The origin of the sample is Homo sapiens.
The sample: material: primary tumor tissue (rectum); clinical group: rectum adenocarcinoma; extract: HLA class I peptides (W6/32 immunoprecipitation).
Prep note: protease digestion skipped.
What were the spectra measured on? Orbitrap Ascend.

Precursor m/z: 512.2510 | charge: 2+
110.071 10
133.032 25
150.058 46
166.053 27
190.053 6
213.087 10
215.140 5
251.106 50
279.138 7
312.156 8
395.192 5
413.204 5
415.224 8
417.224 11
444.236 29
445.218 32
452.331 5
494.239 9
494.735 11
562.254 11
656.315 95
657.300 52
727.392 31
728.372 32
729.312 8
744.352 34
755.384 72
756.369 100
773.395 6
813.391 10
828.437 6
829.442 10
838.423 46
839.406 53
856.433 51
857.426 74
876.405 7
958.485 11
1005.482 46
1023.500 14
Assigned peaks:
H immonium: 110.071
y1: 150.058
internal-PD: 213.087
y2: 251.106
internal-PDV: 312.156
internal-PDVT: 413.204
b4-H2O: 444.236
b4-NH3: 445.218
y5: 562.254
b6-H2O: 656.315
b6-NH3: 657.300
b7-H2O: 755.384
b7-NH3: 756.369
b7: 773.395
b8-H2O: 856.433
b8-NH3: 857.426
precursor: 1023.500
Best match: QPVHPDVTM (fairly high, 90%)
Formula: C44H70N12O14S
Calculated monoisotopic mass: 1022.4855 Da
Share of listed intensity explained: 62%
Backbone bonds with an ion: 3 of 8
Protein match: E3 SUMO-protein ligase PIAS3 (PIAS3, Q9Y6X2)
Protein positions: 121-129
Protein's organism: Homo sapiens
Precursor neutral mass: 1022.487 Da